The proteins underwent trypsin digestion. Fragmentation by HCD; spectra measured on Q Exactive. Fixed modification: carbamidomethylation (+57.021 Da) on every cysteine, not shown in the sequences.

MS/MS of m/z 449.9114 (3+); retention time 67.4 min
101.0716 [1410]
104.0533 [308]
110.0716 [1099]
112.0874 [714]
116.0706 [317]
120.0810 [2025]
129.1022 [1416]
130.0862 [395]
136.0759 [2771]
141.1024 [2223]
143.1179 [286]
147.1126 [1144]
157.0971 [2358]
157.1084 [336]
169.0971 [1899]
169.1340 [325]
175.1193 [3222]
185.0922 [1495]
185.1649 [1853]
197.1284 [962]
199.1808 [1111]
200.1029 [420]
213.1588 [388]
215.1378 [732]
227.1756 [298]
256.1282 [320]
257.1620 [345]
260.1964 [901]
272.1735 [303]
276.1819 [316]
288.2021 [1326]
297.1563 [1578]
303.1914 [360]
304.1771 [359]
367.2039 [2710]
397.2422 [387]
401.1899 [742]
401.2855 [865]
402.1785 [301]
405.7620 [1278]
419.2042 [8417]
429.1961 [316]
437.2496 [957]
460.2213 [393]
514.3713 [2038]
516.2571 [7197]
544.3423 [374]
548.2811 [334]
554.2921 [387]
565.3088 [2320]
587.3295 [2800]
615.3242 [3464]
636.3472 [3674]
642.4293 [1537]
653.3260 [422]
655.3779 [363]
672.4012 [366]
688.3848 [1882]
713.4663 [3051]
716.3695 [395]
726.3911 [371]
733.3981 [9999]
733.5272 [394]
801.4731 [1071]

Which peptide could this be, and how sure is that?
RFDPVPAQYVR (high)

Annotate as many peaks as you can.
y1	175.1193
y3	437.2496
y4	565.3088
y5	636.3472
y6	733.3981
y6²⁺	367.2039
b2	304.1771
b3	419.2042
b4	516.2571
b5	615.3242
y1-H2O	157.1084
y2-NH3	257.1620
y4-NH3	548.2811
y6-NH3	716.3695
b3-H2O	401.1899
b3-NH3	402.1785
a2	276.1819
a5	587.3295
int. PA-CO	141.1024
int. PA	169.0971
int. PV-CO	169.1340
int. PV	197.1284
int. AQ	200.1029
int. PAQ	297.1563
int. PAQY	460.2213
imm Q	101.0716
imm R-NH3	112.0874
imm F	120.0810
imm Y	136.0759

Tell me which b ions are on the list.
b2, b3, b4 and b5.

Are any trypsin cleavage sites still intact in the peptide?
1 missed: after R1.

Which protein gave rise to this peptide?
Neuropilin-2 (Nrp2, O35375), residues 562 to 572.

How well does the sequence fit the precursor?
The theoretical m/z is 449.9104, which gives an error of +2.1 ppm.